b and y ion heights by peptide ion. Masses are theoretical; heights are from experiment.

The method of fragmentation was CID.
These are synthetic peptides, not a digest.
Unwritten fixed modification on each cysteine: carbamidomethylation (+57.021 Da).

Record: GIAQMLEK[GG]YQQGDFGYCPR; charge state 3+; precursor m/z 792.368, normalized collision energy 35
(937.928;999) <y14++>
(971.404;949) <y8>
(1003.448;949) <y15++>
(652.287;919) <y5>
(695.796;879) <y11++>
(614.333;709) <b6>
(816.865;639) <y12++>
(972.451;589) <b16++>
(1102.996;529) <y17++>
(985.514;519) <b8>
(799.356;490) <y6>
(432.202;450) <y3>
(881.386;450) <y13++>
(862.409;430) <b14++>
(702.851;420) <b11++>
(1099.463;420) <y9>
(743.376;350) <b7>
(595.266;320) <y4>
(1148.577;300) <b9>
(550.235;260) <y9++>
(638.821;260) <b10++>
(914.383;250) <y7>
(1052.467;240) <b17++>
(272.172;190) <y2>
(1067.478;190) <y16++>
(1276.635;190) <b10>
(501.249;170) <b5>
(1100.993;170) <b18++>
(731.361;140) <b12++>
(890.920;140) <b15++>
(370.208;80) <b4>
(400.181;80) <y6++>
(242.150;60) <b3>
(574.792;60) <b9++>
(486.206;50) <y8++>
(457.695;40) <y7++>
(1227.521;30) <y10>
(493.260;20) <b8++>
(298.136;10) <y4++>
(326.647;10) <y5++>
(1159.538;10) <y18++>
(1390.584;10) <y11>

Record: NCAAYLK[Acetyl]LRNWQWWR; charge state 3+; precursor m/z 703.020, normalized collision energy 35
(916.989;999) <y13++>
(881.470;509) <y12++>
(845.952;360) <y11++>
(764.420;180) <y10++>
(275.081;100) <b2>
(566.283;90) <y7++>
(346.118;60) <b3>
(622.825;60) <y8++>
(975.458;60) <y6>
(675.336;40) <y4>
(976.492;40) <b8>
(417.155;30) <b4>
(580.218;30) <b5>
(547.278;20) <y3>
(623.822;20) <b10++>
(693.302;20) <b6>
(997.004;20) <y14++>
(361.198;10) <y2>
(716.861;10) <b11++>
(861.415;10) <y5>
(863.408;10) <b7>

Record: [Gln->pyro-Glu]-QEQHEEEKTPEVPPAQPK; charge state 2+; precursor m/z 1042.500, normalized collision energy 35
(637.367;999) <y6>
(1447.634;779) <b12>
(962.531;599) <y9>
(893.327;400) <b7>
(920.921;300) <b16++>
(764.285;270) <b6>
(1449.758;270) <y13>
(1021.422;230) <b8>
(635.242;210) <b5>
(1063.578;190) <y10>
(736.435;170) <y7>
(1122.470;160) <b9>
(1191.673;150) <y11>
(1320.716;100) <y12>
(506.199;90) <b4>
(922.463;90) <y16++>
(1348.565;90) <b11>
(865.478;70) <y8>
(540.314;60) <y5>
(1840.835;60) <b16>
(858.434;40) <y15++>
(1578.801;30) <y14>
(1712.776;30) <b15>
(443.261;20) <y4>
(821.373;20) <b14++>
(856.892;20) <b15++>
(969.447;20) <b17++>
(1544.686;20) <b13>

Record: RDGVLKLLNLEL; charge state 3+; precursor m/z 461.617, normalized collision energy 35
(626.375;999) <b11++>
(561.853;205) <b10++>
(448.290;193) <b8++>
(505.311;144) <b9++>
(488.271;60) <y4>
(541.309;36) <b5>
(261.145;24) <y2>
(374.229;24) <y3>
(132.102;12) <y1>
(335.206;12) <b6++>

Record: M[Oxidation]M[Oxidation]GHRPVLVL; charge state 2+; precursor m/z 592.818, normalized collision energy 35
(527.270;999) <b9++>
(477.736;460) <b8++>
(445.782;140) <y8++>
(645.260;90) <b5>
(421.194;70) <b7++>
(540.376;70) <y5>
(890.557;50) <y8>
(696.477;40) <y6>
(954.465;40) <b8>
(231.170;30) <y2>
(295.078;30) <b2>
(489.158;30) <b4>
(841.381;30) <b7>
(519.300;20) <y9++>
(833.536;20) <y7>
(443.323;10) <y4>

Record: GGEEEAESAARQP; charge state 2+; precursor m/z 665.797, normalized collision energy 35
(608.776;999) <y11++>
(1087.465;350) <b11>
(1215.524;270) <b12>
(479.733;260) <y9++>
(471.267;160) <y4>
(400.230;150) <y3>
(931.364;140) <b10>
(544.236;130) <b11++>
(629.337;120) <y6>
(860.327;110) <b9>
(1216.544;100) <y11>
(702.258;80) <b7>
(542.305;60) <y5>
(758.379;50) <y7>
(789.290;50) <b8>
(244.129;40) <y2>
(573.215;40) <b6>
(829.416;40) <y8>
(502.178;30) <b5>
(373.135;20) <b4>
(958.459;20) <y9>

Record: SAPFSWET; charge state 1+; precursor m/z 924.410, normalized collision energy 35
(766.341;999) <y6>
(805.352;350) <b7>
(676.309;140) <b6>
(490.230;40) <b5>
(403.198;20) <b4>
(522.219;20) <y4>
(435.187;10) <y3>

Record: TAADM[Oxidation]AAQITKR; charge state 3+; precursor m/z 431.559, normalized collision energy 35
(560.793;999) <y10++>
(525.274;508) <y9++>
(596.311;421) <y11++>
(173.092;298) <b2>
(467.761;193) <y8++>
(404.262;123) <y3>
(244.129;35) <b3>
(359.156;35) <b4>
(394.243;35) <y7++>
(517.346;35) <y4>

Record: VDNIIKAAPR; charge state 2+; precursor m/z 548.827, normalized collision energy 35
(442.230;999) <b4>
(655.425;589) <y6>
(414.246;539) <y4>
(542.341;240) <y5>
(343.209;170) <y3>
(329.146;160) <b3>
(499.293;130) <y9++>
(272.172;70) <y2>
(754.446;70) <b7>
(768.509;60) <y7>
(825.483;50) <b8>
(328.216;30) <y6++>
(555.314;30) <b5>
(882.552;30) <y8>
(175.119;20) <y1>
(215.103;20) <b2>
(384.758;20) <y7++>
(683.409;20) <b6>
(342.208;10) <b6++>
(413.245;10) <b8++>

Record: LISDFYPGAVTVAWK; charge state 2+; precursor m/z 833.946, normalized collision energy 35
(928.525;999) <y9>
(1091.588;320) <y10>
(739.366;240) <b6>
(720.862;110) <y13++>
(1440.716;90) <y13>
(576.303;60) <b5>
(604.345;60) <y5>
(1238.657;50) <y11>
(404.229;40) <y3>
(703.414;40) <y6>
(1063.546;40) <b10>
(1263.662;30) <b12>
(1353.684;30) <y12>
(333.192;20) <y2>
(429.234;20) <b4>
(774.451;20) <y7>
(964.477;20) <b9>
(1334.699;20) <b13>
(1520.778;20) <b14>
(503.298;10) <y4>
(546.298;10) <y10++>
(777.404;10) <y14++>

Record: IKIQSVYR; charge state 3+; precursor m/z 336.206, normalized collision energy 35
(447.264;999) <y7++>
(383.216;170) <y6++>
(524.283;130) <y4>
(326.674;110) <y5++>
(242.186;100) <b2>
(175.119;80) <y1>
(437.251;80) <y3>
(219.129;60) <y3++>
(262.645;30) <y4++>
(285.684;30) <b5++>
(338.182;30) <y2>
(570.361;30) <b5>
(483.329;10) <b4>

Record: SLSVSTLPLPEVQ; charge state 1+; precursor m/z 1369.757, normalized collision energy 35
(682.377;999) <y6>
(1223.688;390) <b12>
(472.240;300) <y4>
(898.524;280) <b9>
(795.461;140) <y7>
(1124.620;100) <b11>
(1169.641;80) <y11>
(983.541;70) <y9>
(896.509;50) <y8>
(688.388;40) <b7>
(995.577;40) <b10>
(785.440;30) <b8>
(1082.609;30) <y10>

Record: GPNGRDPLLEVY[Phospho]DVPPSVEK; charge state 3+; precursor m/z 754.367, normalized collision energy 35
(656.361;999) <y6>
(803.369;260) <b14++>
(920.495;190) <b9>
(574.807;170) <b11++>
(1113.486;140) <y9>
(696.321;130) <b12++>
(606.781;120) <y10++>
(1049.537;100) <b10>
(597.274;90) <b6>
(870.457;90) <y8>
(807.411;80) <b8>
(525.272;70) <b10++>
(671.302;70) <y11++>
(832.913;70) <y14++>
(559.309;60) <y5>
(727.844;60) <y12++>
(557.247;40) <y9++>
(460.751;30) <b9++>
(851.895;30) <b15++>
(1057.993;30) <b19++>
(1212.555;30) <y10>
(280.158;20) <y5++>
(482.247;20) <b5>
(694.327;20) <b7>
(993.472;20) <b18++>
(1054.009;20) <y18++>
(1148.606;20) <b11>
(276.155;10) <y2>
(326.146;10) <b4>
(328.684;10) <y6++>
(375.224;10) <y3>
(462.256;10) <y4>
(890.426;10) <y15++>
(900.422;10) <b16++>
(943.938;10) <b17++>
(968.477;10) <y16++>
(996.988;10) <y17++>